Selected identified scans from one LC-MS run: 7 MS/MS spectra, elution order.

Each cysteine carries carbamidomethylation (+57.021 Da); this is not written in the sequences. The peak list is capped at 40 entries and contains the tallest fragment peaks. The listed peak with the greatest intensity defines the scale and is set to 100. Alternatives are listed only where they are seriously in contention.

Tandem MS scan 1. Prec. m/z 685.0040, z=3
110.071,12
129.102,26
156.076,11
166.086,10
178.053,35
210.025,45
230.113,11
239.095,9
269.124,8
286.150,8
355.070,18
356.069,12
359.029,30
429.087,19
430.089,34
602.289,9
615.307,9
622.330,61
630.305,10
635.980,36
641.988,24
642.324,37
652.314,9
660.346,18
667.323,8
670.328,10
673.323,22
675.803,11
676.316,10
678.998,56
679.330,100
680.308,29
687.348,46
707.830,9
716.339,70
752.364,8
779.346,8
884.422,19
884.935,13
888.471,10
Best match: ERHQEHRTEIDARAGTF
Match probability: 90%
Marked peaks: 166.086 -> y(1)+ +F | 622.330 -> y(6)+ | 687.348 -> y(12)++ | 884.422 -> y(15)++ +HQE | 641.988 -> y(16)+++ +R | 286.150 -> b(2)+ +ER | 680.308 -> b(5)+ +HQE | 602.289 -> b(9)++ | 716.339 -> b(11)++ +ID | 269.124 -> b(2)-NH3+ | 707.830 -> b(11)-NH3++ | 884.935 -> b(15)-H2O++ | 652.314 -> a(5)+ | 678.998 -> parent-H2O+++ | 679.330 -> parent-NH3+++ | 230.113 -> AGT internal | 110.071 -> immonium H | 642.324 -> y(16)+++ 13C

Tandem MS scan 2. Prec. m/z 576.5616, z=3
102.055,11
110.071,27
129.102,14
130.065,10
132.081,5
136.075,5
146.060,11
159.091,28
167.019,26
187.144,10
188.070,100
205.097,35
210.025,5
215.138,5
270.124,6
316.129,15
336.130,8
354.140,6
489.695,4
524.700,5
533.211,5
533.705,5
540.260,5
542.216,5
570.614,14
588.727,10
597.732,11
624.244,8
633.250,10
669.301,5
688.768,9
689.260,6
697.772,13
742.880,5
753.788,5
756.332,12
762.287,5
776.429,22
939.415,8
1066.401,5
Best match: ESHSDQNMHQAEEW
Match probability: 90%
Marked peaks: 205.097 -> y(1)+ +W | 354.140 -> b(3)+ +ESH | 1066.401 -> b(9)+ | 533.705 -> b(9)++ | 597.732 -> b(10)++ +Q | 633.250 -> b(11)++ +A | 697.772 -> b(12)++ +E | 762.287 -> b(13)++ +E | 316.129 -> y(2)-H2O+ | 336.130 -> b(3)-H2O+ | 524.700 -> b(9)-H2O++ | 588.727 -> b(10)-H2O++ | 624.244 -> b(11)-H2O++ | 688.768 -> b(12)-H2O++ | 689.260 -> b(12)-NH3++ | 102.055 -> a(1)+ | 110.071 -> immonium H | 159.091 -> immonium W

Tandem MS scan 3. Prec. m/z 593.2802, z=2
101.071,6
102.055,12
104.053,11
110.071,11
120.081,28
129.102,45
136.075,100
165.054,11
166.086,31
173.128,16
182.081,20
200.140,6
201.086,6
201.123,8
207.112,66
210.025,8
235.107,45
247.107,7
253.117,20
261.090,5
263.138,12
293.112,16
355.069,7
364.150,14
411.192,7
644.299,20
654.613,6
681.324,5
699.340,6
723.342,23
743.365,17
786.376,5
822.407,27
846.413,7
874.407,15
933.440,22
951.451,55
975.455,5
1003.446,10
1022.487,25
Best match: YAEVNRAESF
Match probability: 99%
Marked peaks: 166.086 -> y(1)+ +F | 253.117 -> y(2)+ +S | 723.342 -> y(6)+ | 822.407 -> y(7)+ +V | 951.451 -> y(8)+ +E | 1022.487 -> y(9)+ +A | 235.107 -> b(2)+ +YA | 364.150 -> b(3)+ +E | 933.440 -> b(8)+ | 1003.446 -> b(9)-NH3+ | 207.112 -> a(2)+ | 201.086 -> AE internal | 102.055 -> immonium E | 120.081 -> immonium F | 136.075 -> immonium Y

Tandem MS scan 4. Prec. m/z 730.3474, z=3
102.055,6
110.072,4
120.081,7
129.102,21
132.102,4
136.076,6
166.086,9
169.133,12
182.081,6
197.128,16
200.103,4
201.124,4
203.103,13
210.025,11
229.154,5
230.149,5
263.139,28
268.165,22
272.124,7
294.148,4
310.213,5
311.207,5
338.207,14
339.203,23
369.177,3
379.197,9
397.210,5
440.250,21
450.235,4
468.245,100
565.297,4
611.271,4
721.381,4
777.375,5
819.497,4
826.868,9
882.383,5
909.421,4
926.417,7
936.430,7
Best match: (-17.03)-QLIAQDNETEKPIDSETKM(+15.99)
Match probability: 90%
Marked peaks: 294.148 -> y(2)+ +KM(+15.99) | 611.271 -> y(5)+ +SET | 936.430 -> y(8)+ +PID | 826.868 -> y(14)++ | 926.417 -> y(16)++ +AQ | 338.207 -> b(3)+ +(-17.03)-QLI | 230.149 -> y(2)-CH4SO+ | 882.383 -> y(15)-NH3++ | 197.128 -> a(2)+ | 310.213 -> a(3)+ | 102.055 -> immonium E

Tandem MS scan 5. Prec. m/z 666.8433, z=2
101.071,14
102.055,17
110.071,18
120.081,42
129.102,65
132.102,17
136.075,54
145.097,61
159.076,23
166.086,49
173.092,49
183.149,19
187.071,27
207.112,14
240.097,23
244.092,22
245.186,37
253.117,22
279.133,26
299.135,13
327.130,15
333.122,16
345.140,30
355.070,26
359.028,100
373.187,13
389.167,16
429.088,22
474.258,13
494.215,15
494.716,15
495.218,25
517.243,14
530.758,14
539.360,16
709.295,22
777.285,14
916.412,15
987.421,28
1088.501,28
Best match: TAGDVQKECVLL
Match probability: 90%
Marked peaks: 132.102 -> y(1)+ +L | 245.186 -> y(2)+ +L | 173.092 -> b(2)+ +TA | 345.140 -> b(4)+ +GD | 495.218 -> b(9)++ | 1088.501 -> b(10)+ +V | 327.130 -> b(4)-H2O+ | 145.097 -> a(2)+ | 244.092 -> AGD internal | 373.187 -> CVL internal | 517.243 -> KECV internal | 101.071 -> immonium Q | 102.055 -> immonium E

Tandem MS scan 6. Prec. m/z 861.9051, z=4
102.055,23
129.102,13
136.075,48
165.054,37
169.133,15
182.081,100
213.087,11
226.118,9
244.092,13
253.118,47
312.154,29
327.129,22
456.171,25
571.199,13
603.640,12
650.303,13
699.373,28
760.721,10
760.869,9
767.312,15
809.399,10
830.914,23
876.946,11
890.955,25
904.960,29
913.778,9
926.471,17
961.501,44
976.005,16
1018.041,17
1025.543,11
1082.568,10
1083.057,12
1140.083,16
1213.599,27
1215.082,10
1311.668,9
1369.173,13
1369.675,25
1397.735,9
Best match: VKKDQLGKNEEGAPQEGILEDM(+15.99)PVDPDNEAY
Match probability: 90%
Marked peaks: 182.081 -> y(1)+ +Y | 253.118 -> y(2)+ +A | 1397.735 -> b(13)+ | 699.373 -> b(13)++ | 904.960 -> b(17)++ | 603.640 -> b(17)+++ | 961.501 -> b(18)++ +I | 1018.041 -> b(19)++ +L | 1082.568 -> b(20)++ +E | 1140.083 -> b(21)++ +D | 1213.599 -> b(22)++ +M(+15.99) | 809.399 -> b(22)+++ | 1311.668 -> b(24)++ +PV | 1369.173 -> b(25)++ +D | 213.087 -> DP internal | 226.118 -> PQ internal | 244.092 -> DQ internal | 312.154 -> PVD internal | 327.129 -> PDN internal | 456.171 -> PDNE internal | 102.055 -> immonium E | 136.075 -> immonium Y | 1369.675 -> b(25)++ 13C

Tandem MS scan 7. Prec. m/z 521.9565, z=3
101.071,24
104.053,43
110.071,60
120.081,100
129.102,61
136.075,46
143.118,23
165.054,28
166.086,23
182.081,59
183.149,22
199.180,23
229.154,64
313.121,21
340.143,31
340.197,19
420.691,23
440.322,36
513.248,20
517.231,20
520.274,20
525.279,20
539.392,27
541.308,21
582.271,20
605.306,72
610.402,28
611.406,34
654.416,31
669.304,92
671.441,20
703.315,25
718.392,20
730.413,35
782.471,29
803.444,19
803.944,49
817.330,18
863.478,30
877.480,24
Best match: KVLVVDQLSM(+15.99)RM(+15.99)L
Match probability: 99%
Marked peaks: 582.271 -> y(4)+ | 669.304 -> y(5)+ +S | 513.248 -> y(8)++ +DQL | 718.392 -> y(12)++ | 440.322 -> b(4)+ | 539.392 -> b(5)+ +V | 654.416 -> b(6)+ +D | 782.471 -> b(7)+ +Q | 605.306 -> y(5)-CH4SO+ | 101.071 -> immonium Q | 104.053 -> immonium M

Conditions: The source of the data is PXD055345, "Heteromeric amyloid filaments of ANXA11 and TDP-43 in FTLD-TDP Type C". The sample under study is from Homo sapiens. Recorded for this sample: material: prefrontal cortex, sarkosyl-insoluble filament extract; clinical group: FTLD-TDP type C; extract: sarkosyl-insoluble, chymotrypsin digest; fraction: 1. The sample was digested using chymotrypsin. Note that the data were acquired on Q Exactive Plus with HCD fragmentation.